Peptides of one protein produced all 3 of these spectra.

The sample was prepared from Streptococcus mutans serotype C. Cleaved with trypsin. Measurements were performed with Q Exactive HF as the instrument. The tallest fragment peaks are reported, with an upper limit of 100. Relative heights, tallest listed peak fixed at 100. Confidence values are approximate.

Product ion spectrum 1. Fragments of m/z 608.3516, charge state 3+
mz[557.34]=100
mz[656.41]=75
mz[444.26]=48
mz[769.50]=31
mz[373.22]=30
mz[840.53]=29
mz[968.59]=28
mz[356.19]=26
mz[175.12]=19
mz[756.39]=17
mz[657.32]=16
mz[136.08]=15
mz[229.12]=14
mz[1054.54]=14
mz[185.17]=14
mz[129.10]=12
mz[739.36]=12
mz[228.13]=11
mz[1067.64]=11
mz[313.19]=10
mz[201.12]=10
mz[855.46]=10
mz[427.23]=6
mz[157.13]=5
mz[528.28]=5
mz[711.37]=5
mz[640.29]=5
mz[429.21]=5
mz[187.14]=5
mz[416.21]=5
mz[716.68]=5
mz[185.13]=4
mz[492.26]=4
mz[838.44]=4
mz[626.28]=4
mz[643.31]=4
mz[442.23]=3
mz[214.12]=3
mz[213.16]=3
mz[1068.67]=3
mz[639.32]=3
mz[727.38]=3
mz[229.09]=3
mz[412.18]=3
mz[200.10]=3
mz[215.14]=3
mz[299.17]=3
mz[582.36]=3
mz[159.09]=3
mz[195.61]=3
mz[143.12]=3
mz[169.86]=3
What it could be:
  IDVTNNVVQALVIAPTR [99%]
What each peak is:
ion	m/z
int(AL-CO)	157.13
y1	175.12
int(AL)	185.13
int(LV-CO)	185.17
int(QA)	200.10
a2	201.12
int(LV)	213.16
y4-NH3++	214.12
int(VQ)	228.13
int(NN)	229.09
b2	229.12
int(VQA)	299.17
int(NVV)	313.19
y3-NH3	356.19
y3	373.22
y4-NH3	427.23
int(VTNN)	429.21
y4	444.26
y5	557.34
b6-H2O	639.32
b6-NH3	640.29
y6	656.41
b6	657.32
b7-NH3	739.36
b7	756.39
y7	769.50
b8-NH3	838.44
y8	840.53
b8	855.46
y9	968.59
b10	1054.54
y10	1067.64

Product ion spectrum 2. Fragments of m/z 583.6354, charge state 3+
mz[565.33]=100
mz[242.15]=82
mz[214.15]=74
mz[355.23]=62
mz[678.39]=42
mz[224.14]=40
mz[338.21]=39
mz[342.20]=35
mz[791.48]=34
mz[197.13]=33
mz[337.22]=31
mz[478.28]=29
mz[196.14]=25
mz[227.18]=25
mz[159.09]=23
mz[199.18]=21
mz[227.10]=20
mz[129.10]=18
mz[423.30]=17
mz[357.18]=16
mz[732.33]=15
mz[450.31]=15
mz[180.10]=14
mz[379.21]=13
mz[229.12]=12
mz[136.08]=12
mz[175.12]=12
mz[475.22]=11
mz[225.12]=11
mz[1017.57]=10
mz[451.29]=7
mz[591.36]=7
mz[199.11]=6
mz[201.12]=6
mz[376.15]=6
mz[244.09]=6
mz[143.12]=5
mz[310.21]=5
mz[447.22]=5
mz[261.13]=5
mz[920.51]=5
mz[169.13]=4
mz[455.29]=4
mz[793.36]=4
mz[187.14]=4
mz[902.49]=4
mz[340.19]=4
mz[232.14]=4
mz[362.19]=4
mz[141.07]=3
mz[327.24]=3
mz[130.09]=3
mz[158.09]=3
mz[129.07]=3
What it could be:
  LM(ox)DVEQPELSIVFGR [99%]
What each peak is:
ion	m/z
y1-NH3	158.09
y1	175.12
b2-CH4SO	197.13
y2	232.14
b2	261.13
y3-NH3	362.19
b3	376.15
y3	379.21
b4	475.22
y4	478.28
y5	591.36
y6	678.39
b6	732.33
y7	791.48
y9	1017.57

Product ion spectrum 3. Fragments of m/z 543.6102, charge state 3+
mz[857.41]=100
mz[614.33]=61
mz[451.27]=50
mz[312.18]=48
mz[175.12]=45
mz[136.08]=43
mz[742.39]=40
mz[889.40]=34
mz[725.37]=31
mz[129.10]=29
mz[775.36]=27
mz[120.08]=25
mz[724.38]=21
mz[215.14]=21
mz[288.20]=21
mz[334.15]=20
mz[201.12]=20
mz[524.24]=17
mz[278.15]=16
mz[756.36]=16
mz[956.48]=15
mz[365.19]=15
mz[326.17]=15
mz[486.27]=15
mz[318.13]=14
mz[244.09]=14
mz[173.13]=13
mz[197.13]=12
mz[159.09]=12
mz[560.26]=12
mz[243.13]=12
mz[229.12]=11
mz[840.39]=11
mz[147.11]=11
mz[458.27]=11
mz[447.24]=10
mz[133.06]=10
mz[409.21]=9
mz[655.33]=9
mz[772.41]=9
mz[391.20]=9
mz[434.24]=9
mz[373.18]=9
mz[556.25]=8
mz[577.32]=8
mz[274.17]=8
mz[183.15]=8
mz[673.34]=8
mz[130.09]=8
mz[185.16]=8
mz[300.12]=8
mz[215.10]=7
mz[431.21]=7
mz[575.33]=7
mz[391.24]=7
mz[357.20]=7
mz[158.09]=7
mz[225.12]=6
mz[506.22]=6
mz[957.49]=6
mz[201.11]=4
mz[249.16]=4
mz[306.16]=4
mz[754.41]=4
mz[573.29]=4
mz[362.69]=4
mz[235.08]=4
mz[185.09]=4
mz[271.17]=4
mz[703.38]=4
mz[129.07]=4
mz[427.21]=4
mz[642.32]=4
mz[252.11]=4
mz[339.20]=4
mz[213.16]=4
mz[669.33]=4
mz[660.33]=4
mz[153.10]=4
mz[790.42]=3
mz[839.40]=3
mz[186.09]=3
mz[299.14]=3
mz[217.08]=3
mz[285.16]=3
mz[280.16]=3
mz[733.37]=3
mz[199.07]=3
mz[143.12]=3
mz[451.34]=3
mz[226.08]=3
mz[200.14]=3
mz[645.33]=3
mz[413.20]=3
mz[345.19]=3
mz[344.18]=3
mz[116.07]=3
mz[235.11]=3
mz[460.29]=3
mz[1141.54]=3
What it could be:
  ELTTDLVDQYYIR [99%]
What each peak is:
ion	m/z
immonium Y	136.08
y1-NH3	158.09
y1	175.12
int(LV-CO)	185.16
int(TD-H2O)	199.07
int(DL-CO)	201.12
int(LV)	213.16
int(VD)	215.10
a2	215.14
int(TD)	217.08
b2-H2O	225.12
int(DL)	229.12
b2	243.13
int(DQ)	244.09
y2-NH3	271.17
y2	288.20
int(TTD-H2O)	300.12
int(TTD)	318.13
b3-H2O	326.17
b3	344.18
int(LTTD)	431.21
y3-NH3	434.24
y3	451.27
b5	560.26
y4	614.33
b6-H2O	655.33
b6	673.34
y5-NH3	725.37
y5	742.39
b7	772.41
y6-H2O	839.40
y6-NH3	840.39
y6	857.41
y7	956.48
Likely co-fragmented peptide: INHPIQSIFWIMK (3+), giving y1 147.11, y2 278.15, b3 365.19, b5 575.33, y4 577.32, y5 724.38, b7 790.42

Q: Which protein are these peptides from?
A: DEAD-box ATP-dependent RNA helicase CshA (cshA, A0AAX1K0W5).

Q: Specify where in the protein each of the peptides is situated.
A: IDVTNNVVQALVIAPTR (63-79), ELTTDLVDQYYIR (208-220), LMDVEQPELSIVFGR (233-247).

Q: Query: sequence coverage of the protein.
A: 9% (45 of 517 residues).